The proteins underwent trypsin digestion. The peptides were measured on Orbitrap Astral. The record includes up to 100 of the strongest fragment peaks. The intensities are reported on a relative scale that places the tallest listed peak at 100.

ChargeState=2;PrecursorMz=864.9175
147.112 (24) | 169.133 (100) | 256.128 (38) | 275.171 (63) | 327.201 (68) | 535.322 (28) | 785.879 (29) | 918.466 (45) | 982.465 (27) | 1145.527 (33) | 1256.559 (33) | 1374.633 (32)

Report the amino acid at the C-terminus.
Lysine, i.e. K.

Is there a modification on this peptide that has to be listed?
Yes, this peptide carries oxidation on M10.

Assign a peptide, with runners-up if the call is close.
TGPVTQYGDM(ox)QFIGAK [99%]

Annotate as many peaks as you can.
  147.112 y1+
  275.171 y3+
  535.322 y5+
  982.465 y9+
  1145.527 y10+
  1374.633 y12+
  785.879 y14++
  256.128 b3+
  918.466 y9-CH4SO+
  1256.559 y11-NH3+

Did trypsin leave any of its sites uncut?
The peptide contains none.

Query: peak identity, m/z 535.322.
It is y5+ at m/z 535.322: the last 5 residues (FIGAK), charge 1+.

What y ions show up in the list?
y1, y3, y5, y9, y10, y12 and y14.